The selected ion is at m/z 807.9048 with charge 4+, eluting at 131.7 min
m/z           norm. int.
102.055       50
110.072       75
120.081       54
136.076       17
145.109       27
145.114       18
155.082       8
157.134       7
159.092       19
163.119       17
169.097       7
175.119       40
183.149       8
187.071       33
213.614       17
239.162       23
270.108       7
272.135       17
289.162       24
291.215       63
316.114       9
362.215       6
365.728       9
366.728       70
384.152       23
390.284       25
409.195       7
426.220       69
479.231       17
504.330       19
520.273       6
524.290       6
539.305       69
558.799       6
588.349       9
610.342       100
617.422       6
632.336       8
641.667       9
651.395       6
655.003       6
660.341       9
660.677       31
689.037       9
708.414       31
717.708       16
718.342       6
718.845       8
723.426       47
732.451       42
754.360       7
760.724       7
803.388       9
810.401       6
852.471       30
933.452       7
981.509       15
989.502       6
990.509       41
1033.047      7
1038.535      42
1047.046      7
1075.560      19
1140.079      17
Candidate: [iTRAQ4plex]-SK[iTRAQ4plex]LDWES[Phospho]FK[iTRAQ4plex]EEEGIGEELAIHNR
Assignment confidence: high
Molecular formula: C131[13C]9H219N35[15N]3O47P
Calculated monoisotopic mass: 3227.5865 Da
Explained intensity: 68%
Bond coverage: 12 of 22
Source protein: Craniofacial development protein 1 (Cfdp1, O88271)
Protein positions: 240-262
Species: Mus musculus
Order not shown by the fragments: S1-L3, W5-E6, S7-I14
Peak annotations: y1 175.119; y2 289.162; y3 426.220; y3++ 213.614; y4 539.305; y5 610.342; y6 723.426; y6++ 362.215; y7 852.471; y8 981.509; y9 1038.535; b3 617.422; b4 732.451; b4++ 366.728; b6++ 524.290; y2-NH3 272.135; y3-NH3 409.195; y12-H2O++ 660.341; b7-H3PO4++ 558.799; b8-H3PO4++ 632.336; b13-H3PO4++ 990.509; b14-H3PO4++ 1047.046; b15-H3PO4++ 1075.560; b16-H3PO4++ 1140.079; internal-EG 187.071; internal-EEG 316.114; imm. E 102.055; imm. H 110.072; imm. F 120.081; imm. W 159.092; cleaved tag 145.109

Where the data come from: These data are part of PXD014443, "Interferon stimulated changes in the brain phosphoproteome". The analysed material came from Mus musculus. The study asks how type I interferon (IFN-α) changes protein phosphorylation in the brain. Primary mouse microglia and astrocytes were treated with IFN-α for 0, 5, 15 and 30 min, and cerebella of transgenic GIFN39 mice with brain-targeted IFN-α production were compared with wild-type mice. Conditions were multiplexed with isobaric labels, and peptides were split into phospho-enriched and non-phosphorylated populations with HILIC fractionation. Experimental condition: material: primary astrocytes; extract: singly phosphorylated peptides; fraction: 2. Peptides were produced with trypsin as the protease. Acquired on Q Exactive.